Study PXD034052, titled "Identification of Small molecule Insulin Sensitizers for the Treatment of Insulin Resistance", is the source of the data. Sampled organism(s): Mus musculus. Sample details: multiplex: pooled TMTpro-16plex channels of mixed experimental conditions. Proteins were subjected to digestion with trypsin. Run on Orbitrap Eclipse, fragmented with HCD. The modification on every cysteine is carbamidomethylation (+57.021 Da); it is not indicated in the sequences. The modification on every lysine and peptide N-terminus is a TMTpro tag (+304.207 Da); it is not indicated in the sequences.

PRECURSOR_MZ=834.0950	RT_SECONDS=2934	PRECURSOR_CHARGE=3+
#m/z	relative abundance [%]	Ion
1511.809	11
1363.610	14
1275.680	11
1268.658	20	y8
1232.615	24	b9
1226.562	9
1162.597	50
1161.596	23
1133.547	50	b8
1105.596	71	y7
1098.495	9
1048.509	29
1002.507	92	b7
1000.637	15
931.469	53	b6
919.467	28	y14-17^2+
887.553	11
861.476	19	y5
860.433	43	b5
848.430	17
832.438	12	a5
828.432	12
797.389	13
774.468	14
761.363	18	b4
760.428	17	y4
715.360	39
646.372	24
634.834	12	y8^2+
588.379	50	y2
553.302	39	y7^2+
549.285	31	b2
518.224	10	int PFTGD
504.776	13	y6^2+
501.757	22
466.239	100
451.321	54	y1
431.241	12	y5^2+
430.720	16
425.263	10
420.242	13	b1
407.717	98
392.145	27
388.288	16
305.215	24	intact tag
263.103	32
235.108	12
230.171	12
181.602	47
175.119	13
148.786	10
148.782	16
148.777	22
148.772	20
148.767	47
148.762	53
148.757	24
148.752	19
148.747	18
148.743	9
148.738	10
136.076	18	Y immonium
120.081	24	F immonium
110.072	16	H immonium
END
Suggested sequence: DEPS(+27.99)VAAMVYPFTGDHK, 85%; something unlisted, 15%
Modified residues: formylation on S4; Elemental formula: C100[13C]14H172N22[15N]4O34S; Error: +1.2 ppm; Cleavages seen: 14 of 16; Taxon: Mus musculus; Observed mass: 2499.263 Da; Order taken from the database: P3-S4, G14-D15